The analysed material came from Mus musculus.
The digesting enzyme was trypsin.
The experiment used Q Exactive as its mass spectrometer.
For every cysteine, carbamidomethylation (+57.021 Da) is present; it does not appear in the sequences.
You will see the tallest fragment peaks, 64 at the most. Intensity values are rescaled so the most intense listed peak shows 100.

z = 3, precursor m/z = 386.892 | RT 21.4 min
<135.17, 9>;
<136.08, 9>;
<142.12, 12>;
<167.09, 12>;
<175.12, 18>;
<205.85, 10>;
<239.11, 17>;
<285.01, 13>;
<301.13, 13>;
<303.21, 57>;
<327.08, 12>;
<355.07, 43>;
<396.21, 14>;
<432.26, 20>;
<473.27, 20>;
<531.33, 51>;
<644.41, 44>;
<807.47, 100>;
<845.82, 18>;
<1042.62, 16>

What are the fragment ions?
mz,ion
175.12,y1 +R
303.21,y2 +K
432.26,y3 +E
531.33,y4 +V
644.41,y5 +I
807.47,y6 +Y
239.11,internal TH
301.13,internal HY
136.08,imm(Y)

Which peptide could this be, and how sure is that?
ITHYIVEKR, confident, 99%

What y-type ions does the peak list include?
y1, y2, y3, y4, y5 and y6.

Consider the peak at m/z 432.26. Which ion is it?
What appears at m/z 432.26 is y3, namely the last 3 residues (EKR), charge 1+.